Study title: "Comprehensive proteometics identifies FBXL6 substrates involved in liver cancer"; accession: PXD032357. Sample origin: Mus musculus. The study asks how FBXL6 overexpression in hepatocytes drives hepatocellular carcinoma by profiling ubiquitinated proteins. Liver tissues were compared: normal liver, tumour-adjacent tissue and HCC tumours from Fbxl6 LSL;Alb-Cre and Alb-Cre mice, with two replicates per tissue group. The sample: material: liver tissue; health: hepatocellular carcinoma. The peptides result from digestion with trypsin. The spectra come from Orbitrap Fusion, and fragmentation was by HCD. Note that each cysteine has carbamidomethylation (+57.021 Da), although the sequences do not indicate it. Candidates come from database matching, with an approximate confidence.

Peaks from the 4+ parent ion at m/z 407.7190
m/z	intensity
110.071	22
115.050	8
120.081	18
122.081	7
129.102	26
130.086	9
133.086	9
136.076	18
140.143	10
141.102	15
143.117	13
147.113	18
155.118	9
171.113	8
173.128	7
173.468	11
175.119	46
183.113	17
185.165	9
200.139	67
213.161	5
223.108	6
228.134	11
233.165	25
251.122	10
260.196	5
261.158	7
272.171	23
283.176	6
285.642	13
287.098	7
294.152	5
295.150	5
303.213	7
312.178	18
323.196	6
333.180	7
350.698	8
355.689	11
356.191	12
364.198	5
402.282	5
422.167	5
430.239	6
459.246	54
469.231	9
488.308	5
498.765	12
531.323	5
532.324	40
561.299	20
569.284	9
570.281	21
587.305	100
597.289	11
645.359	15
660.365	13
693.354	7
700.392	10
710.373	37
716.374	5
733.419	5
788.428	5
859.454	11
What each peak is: 175.12 [y1 +R], 303.21 [y2 +K], 402.28 [y3 +V], 531.32 [y4 +E], 660.37 [y5 +E], 788.43 [y6 +Q], 859.45 [y7 +A], 430.24 [y7²⁺], 498.77 [y8²⁺ +H], 693.35 [y11²⁺ +EFL], 251.12 [b3-H2O²⁺], 110.07 [H immonium], 120.08 [F immonium]
Peptide call: K[+114.0429]EFLHAQEEVKR, 0.99
Molecular formula: C71H114N22O22
Matched intensity: 17%
Bonds covered: 9 of 11
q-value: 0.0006
Taxon: Mus musculus
Precursor neutral mass: 1626.847 Da